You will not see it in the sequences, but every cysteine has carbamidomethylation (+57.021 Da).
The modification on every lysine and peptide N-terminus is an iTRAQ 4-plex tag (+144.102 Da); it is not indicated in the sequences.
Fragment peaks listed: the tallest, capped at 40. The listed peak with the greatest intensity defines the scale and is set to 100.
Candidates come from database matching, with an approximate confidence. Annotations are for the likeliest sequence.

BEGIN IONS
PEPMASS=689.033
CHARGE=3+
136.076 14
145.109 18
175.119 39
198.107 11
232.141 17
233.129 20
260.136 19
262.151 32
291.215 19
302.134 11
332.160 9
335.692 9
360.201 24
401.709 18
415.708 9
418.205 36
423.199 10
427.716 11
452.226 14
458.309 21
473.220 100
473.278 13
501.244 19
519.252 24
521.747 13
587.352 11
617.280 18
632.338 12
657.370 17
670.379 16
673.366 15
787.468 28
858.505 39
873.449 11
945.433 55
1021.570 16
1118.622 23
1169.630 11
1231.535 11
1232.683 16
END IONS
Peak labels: [(145.11, "intact tag"), (175.12, "y1"), (232.14, "b1"), (262.15, "y2"), (360.20, "b2"), (418.21, "y7++"), (673.37, "b10++"), (858.51, "b5")]
Rank 1: SQEKPASITDVMLDSR
Conf.: 90%
PTMs: only the fixed ones | Theoretical neutral mass: 2064.0765 Da | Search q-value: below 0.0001 | Precursor neutral mass: 2064.077 Da

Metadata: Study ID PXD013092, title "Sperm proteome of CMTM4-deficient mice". Source organism: Mus musculus. The sample: material: sperm; itraq mix: Cmtm4 knockout and wild type. The digesting enzyme was trypsin. Tandem mass spectra were obtained on Q Exactive.